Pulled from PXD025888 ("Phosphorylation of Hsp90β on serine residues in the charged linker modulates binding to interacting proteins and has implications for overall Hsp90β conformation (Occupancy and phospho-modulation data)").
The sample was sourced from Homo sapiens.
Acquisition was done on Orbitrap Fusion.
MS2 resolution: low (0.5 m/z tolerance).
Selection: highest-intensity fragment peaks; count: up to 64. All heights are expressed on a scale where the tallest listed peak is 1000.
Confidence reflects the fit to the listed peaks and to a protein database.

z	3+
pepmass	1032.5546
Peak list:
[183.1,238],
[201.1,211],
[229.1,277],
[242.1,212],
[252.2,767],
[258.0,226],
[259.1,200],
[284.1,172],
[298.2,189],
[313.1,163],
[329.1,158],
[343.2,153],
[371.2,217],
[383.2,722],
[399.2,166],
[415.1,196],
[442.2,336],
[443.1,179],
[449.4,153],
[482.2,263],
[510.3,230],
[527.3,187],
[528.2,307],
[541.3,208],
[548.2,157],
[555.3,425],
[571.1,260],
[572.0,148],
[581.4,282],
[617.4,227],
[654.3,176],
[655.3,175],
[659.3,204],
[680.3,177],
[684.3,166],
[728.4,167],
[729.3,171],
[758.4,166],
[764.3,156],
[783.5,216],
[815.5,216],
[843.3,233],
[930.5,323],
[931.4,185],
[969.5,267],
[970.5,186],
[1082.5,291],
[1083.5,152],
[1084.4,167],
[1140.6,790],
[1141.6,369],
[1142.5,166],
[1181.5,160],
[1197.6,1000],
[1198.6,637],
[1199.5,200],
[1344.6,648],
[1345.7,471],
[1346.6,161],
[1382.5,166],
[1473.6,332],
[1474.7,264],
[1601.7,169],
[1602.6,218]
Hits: {"GLIDGVVEADLVEALQEFGPISYVVVMPK(+8.01)": 0.99}
Formula: C136[13C]6H227N29[15N]2O43S
Explained intensity: 59%
From protein: Heterogeneous nuclear ribonucleoprotein L (HNRNPL, P14866)
Organism: Homo sapiens
Neutral mass: 3094.642 Da
Order not fixed by the main ion series: G1-I3, G5-V6, A9-D10, E13-L15, P20-I21, P28-K29
Explained peaks:
y11 1197.6
y10 1140.6
y2 252.2
y3 383.2
y12 1344.6
y11+i 1198.6
y12+i 1345.7
b6 555.3
y10+i 1141.6
y13 1473.6
y8 930.5
b11 1082.5
y5 581.4
b10 969.5
y13+i 1474.7
y4 482.2
y7 843.3
a4 371.2
b8 783.5
b10+i 970.5
y8+i 931.4
y6 680.3
b7 654.3
b3 284.1
y14 1601.7
b4 399.2
b12 1181.5
b11+i 1083.5